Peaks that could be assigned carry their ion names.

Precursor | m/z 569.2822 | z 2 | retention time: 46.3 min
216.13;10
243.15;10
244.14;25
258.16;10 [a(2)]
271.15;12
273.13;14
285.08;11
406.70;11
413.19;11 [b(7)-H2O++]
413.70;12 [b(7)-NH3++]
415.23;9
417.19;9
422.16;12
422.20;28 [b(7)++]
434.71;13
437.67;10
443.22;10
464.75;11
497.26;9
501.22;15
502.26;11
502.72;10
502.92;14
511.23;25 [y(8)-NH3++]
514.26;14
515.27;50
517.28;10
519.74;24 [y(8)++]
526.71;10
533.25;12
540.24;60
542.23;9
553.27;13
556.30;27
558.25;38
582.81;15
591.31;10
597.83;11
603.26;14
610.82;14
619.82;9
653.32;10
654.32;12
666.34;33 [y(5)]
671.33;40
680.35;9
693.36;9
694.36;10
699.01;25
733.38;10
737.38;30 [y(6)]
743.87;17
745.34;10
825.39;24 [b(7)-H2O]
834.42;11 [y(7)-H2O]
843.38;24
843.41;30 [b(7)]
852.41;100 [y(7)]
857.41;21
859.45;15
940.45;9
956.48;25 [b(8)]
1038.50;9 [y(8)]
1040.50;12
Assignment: VWDANKELY - 99%
Modifications: none
Calculated monoisotopic mass: 1136.5502 Da
Mass error: -0.3 ppm
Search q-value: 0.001
Neutral mass: 1136.550 Da
Residues the ladder does not order: N5-E7

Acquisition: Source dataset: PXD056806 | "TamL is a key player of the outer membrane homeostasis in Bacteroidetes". The sample analysed here came from Flavobacterium johnsoniae. The sample: medium: CYE medium. Digestion enzyme: trypsin. Instrument used: timsTOF Pro.